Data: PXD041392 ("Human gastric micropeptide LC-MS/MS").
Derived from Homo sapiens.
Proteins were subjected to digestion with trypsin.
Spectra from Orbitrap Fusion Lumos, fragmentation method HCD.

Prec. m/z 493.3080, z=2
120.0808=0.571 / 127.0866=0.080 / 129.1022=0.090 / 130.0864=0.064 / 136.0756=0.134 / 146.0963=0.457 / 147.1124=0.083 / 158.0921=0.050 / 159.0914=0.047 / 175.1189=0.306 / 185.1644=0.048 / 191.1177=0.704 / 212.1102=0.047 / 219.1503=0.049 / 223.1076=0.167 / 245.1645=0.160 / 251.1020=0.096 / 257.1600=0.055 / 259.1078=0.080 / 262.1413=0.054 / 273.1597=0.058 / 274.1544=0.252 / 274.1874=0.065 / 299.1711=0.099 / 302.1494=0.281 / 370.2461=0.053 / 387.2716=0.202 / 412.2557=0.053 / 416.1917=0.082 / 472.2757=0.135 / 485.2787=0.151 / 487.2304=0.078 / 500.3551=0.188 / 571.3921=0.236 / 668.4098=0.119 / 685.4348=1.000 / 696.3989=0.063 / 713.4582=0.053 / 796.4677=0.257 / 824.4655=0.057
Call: [+26.0157]-FVIKPIDK (prob. 60%)
Measured neutral mass: 984.601 Da
Assigned peaks: 147.1124 = y1, 262.1413 = y2, 472.2757 = y4, 713.4582 = y6, 273.1597 = b2, 129.1022 = y1-H2O, 130.0864 = y1-NH3, 146.0963 = a1, 245.1645 = a2, 120.0808 = Imm-F